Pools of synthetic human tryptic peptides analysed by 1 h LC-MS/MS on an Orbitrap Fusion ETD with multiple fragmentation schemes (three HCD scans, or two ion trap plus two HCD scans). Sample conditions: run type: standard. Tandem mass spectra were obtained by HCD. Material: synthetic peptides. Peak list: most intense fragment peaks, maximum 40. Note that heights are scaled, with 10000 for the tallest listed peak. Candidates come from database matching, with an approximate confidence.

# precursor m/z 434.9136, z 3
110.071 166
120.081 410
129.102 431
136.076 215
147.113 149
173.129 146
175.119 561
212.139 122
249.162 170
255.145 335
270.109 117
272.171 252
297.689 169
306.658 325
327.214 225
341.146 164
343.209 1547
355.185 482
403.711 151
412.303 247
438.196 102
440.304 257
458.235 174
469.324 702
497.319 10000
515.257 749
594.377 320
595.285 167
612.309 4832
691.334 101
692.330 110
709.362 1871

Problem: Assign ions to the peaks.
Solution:
- 175.12: y1
- 212.14: b4-NH3^2
- 249.16: b5^2
- 255.15: y2-NH3
- 270.11: internal-PGD
- 272.17: y2
- 297.69: b6^2
- 306.66: y6^2
- 327.21: b3
- 341.15: internal-PGDA
- 343.21: y3
- 355.19: y7^2
- 403.71: y8^2
- 438.20: internal-PPGDA
- 458.24: y4
- 469.32: a5
- 497.32: b5
- 515.26: y5
- 594.38: b6
- 595.29: y6-NH3
- 612.31: y6
- 692.33: y7-NH3
- 709.36: y7

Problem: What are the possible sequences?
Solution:
1) RLGLGPPPGDAPR: very strong, 99%

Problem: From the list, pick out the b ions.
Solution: b3, b5 and b6.